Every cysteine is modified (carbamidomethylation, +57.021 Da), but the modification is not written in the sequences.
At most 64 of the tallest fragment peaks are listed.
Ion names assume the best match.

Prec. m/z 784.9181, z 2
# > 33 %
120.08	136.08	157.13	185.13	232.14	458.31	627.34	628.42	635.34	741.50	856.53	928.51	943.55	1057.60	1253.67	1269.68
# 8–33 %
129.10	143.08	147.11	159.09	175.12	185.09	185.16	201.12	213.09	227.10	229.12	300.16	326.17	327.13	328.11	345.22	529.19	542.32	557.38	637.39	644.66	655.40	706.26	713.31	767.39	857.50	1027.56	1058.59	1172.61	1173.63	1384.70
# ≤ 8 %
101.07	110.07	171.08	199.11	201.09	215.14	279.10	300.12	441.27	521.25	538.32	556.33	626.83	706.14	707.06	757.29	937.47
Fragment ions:
- 157.13: a2
- 175.12: y1
- 185.09: internal DP-CO
- 185.13: b2
- 201.12: internal ID-CO
- 213.09: internal DP
- 229.12: internal ID
- 232.14: y2
- 300.16: b3
- 326.17: internal IDP
- 327.13: internal PDN
- 328.11: internal DPD
- 345.22: y3
- 458.31: y4
- 529.19: internal PDNSD
- 557.38: y5
- 626.83: y12-NH3++
- 628.42: y6
- 635.34: y12++
- 713.31: b7
- 741.50: y7
- 856.53: y8
- 943.55: y9
- 1057.60: y10
- 1269.68: y12
- 1384.70: y13
Candidate: AIDPDNSDLAVLIGR 99%
Error: +0.7 ppm
Matched intensity: 62%
Backbone bonds with an ion: 12 of 14
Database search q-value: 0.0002
Precursor neutral mass: 1567.822 Da
Order taken from the database: A1-I2, P4-D5

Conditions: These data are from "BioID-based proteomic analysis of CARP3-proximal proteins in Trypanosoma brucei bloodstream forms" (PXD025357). Species: Trypanosoma brucei. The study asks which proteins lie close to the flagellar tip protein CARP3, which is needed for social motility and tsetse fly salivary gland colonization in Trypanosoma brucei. Protease: trypsin. These spectra were measured on Q Exactive. The peak lists were processed by MaxQuant, which moves fragments of known charge to their 1+ m/z.